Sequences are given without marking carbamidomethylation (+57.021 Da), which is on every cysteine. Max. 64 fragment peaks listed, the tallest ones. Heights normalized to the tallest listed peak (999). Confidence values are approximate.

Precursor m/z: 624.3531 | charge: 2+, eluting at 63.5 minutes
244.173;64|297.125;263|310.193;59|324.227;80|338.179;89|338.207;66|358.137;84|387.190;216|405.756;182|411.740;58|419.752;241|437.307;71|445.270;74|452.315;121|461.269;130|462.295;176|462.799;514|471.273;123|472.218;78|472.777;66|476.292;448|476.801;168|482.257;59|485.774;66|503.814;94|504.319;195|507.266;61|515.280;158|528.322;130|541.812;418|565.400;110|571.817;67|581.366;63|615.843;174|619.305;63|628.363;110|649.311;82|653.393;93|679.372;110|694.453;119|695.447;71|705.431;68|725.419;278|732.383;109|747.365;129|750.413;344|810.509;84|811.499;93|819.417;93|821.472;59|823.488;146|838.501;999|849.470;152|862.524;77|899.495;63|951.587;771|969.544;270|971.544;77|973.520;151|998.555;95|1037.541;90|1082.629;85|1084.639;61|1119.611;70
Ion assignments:
- 297.13: y(2)
- 1119.61: y(9)
- 387.19: b(3)
- 515.28: b(4)
- 725.42: b(6)
- 838.50: b(7)
- 419.75: b(7)^2+
- 951.59: b(8)
- 476.29: b(8)^2+
- 1082.63: b(9)
- 541.81: b(9)^2+
- 821.47: b(7)-NH3
- 810.51: a(7)
- 615.84: p-NH3^2+
- 324.23: internal PLL
Proposed peptides:
#1 KEEKPLLIMF (confidence 99%)
Modifications: none
Formula: C59H98N12O15S
Backbone bonds with an ion: 7 of 9
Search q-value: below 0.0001
Species: Homo sapiens
Precursor neutral mass: 1246.692 Da
Termini: one end was not made by the enzyme
Order taken from the database: P5-L6

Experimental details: The sample was obtained from Homo sapiens. Protein digestion was performed with trypsin. Recorded on autoflex.